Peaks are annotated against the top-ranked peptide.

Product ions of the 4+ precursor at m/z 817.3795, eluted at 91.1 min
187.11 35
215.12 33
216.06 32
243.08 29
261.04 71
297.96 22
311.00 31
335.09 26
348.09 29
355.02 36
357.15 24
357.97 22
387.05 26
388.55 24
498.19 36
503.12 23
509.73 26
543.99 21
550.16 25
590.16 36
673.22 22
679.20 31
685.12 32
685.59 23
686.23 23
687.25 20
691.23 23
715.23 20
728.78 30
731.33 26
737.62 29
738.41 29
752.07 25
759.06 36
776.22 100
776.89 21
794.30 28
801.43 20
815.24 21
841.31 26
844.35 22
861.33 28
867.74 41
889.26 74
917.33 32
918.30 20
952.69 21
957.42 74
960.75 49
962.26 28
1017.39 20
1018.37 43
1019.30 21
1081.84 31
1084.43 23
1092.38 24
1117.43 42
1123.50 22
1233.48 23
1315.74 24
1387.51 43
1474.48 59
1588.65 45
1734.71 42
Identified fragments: 261.04 (y2 +NK), 348.09 (y3 +S), 590.16 (y5 +EL), 691.23 (y6 +T), 957.42 (y8 +HE), 1117.43 (y9 +C[+57.0215]), 1474.48 (y12 +DEI), 794.30 (y13++ +L), 1734.71 (y14 +F), 867.74 (y14++), 917.33 (y15++ +V), 1017.39 (y17++ +LS), 1081.84 (y18++ +Q), 243.08 (b2 +KN), 387.05 (b4 +SG), 776.22 (b7 +D[+57.0215]GC[+57.0215]), 388.55 (b7++), 889.26 (b8 +L), 1018.37 (b9 +E), 509.73 (b9++), 1233.48 (b11 +SQ), 215.12 (a2), 861.33 (a8), 960.75 (y16++ or y24+++), 1019.30 (b9 M+1)
Best hit: KNSGD[+57.0215]GC[+57.0215]LESQLSVFLDEIC[+57.0215]HETELSNK
Reliability: 25%
Other possibilities: K[+57.0215]NSGDGC[+57.0215]LESQLSVFLDEIC[+57.0215]HETELSNK, probability 25%; [+57.0215]-KNSGDGC[+57.0215]LESQLSVFLDEIC[+57.0215]HETELSNK, probability 20%
The site of the modification is ambiguous.

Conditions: Peptides were produced with trypsin as the protease. Ions fragmented via HCD. MS2 resolution: low (0.5 m/z tolerance).